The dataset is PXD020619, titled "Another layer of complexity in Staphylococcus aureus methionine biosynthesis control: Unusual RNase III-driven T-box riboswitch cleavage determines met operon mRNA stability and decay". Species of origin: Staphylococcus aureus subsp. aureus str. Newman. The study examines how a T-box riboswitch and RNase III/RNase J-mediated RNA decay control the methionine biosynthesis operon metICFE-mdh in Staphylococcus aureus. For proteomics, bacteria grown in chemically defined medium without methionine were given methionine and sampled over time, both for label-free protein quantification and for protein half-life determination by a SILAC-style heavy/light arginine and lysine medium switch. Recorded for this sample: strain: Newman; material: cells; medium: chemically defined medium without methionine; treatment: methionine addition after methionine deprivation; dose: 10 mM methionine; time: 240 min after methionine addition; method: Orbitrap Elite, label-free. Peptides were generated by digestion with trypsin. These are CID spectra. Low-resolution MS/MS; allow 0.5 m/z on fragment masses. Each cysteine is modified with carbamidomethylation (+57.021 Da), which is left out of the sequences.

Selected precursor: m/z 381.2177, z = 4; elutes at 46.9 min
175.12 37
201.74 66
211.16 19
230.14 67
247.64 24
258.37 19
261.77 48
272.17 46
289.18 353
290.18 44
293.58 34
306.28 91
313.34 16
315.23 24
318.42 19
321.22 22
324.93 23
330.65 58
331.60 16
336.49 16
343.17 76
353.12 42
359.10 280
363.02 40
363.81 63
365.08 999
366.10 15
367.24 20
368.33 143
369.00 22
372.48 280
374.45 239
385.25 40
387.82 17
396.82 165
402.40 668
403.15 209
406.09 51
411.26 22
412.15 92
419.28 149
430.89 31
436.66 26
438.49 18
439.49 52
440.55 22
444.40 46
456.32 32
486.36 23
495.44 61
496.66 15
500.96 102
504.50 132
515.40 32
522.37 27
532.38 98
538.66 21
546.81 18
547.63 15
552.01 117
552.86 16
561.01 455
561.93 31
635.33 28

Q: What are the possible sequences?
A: RLDHLKDELLNR (high)

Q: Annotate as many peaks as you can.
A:
175.12: y1
289.18: y2
402.40: y3
515.40: y4
500.96: y8^2
522.37: b4
635.33: b5
504.50: b8^2
561.01: b9^2
412.15: b10^3
367.24: b3-H2O
552.01: b9-H2O^2
368.33: b3-NH3 or b9-H2O^3

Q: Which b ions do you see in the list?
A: b4, b5, b8, b9 and b10.

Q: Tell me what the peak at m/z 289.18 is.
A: The signal at m/z 289.18 corresponds to y2, namely the last 2 residues (NR), charge 1+.

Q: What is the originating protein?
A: Fructosamine kinase family protein (NWMN_2487, A0A0H3KF91), residues 145 to 156.